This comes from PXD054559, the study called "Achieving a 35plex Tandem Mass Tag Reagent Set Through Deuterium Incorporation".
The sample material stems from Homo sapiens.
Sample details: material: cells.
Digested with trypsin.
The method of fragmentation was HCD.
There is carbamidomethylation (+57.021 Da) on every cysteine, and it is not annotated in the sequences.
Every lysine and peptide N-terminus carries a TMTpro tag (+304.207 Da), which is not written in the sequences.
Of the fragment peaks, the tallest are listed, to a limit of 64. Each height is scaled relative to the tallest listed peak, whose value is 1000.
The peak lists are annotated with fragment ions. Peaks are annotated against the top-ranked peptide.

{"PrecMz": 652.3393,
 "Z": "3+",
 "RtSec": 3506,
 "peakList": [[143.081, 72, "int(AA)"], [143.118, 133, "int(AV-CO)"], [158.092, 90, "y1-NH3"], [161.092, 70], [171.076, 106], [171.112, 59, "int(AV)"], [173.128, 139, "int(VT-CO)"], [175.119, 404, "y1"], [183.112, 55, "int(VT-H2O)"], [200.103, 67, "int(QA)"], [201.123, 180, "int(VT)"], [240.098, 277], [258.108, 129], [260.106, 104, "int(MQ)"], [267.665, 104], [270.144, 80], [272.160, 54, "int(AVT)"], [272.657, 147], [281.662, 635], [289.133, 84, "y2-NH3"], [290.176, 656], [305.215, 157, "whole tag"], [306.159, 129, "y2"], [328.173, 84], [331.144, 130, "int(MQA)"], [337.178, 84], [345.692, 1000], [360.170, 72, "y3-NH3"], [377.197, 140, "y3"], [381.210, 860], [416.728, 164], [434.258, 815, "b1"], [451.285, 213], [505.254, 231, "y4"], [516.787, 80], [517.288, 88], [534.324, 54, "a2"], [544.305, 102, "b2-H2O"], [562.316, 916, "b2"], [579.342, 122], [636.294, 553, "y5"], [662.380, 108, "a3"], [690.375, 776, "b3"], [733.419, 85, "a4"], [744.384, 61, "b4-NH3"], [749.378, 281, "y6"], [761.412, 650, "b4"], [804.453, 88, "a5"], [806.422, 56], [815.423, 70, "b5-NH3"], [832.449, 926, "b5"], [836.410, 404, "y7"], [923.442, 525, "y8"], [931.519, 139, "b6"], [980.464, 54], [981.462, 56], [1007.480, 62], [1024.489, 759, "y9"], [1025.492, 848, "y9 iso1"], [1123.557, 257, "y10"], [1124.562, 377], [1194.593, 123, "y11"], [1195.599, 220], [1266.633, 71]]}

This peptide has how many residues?
The peptide is 15 residues long.

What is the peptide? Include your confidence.
EQQAAVTSSIMQAMR
Confidence: 0.99

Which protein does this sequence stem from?
Enhancer of mRNA-decapping protein 4 (EDC4, Q6P2E9), residues 1233 to 1247.

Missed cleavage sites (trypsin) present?
No site was missed.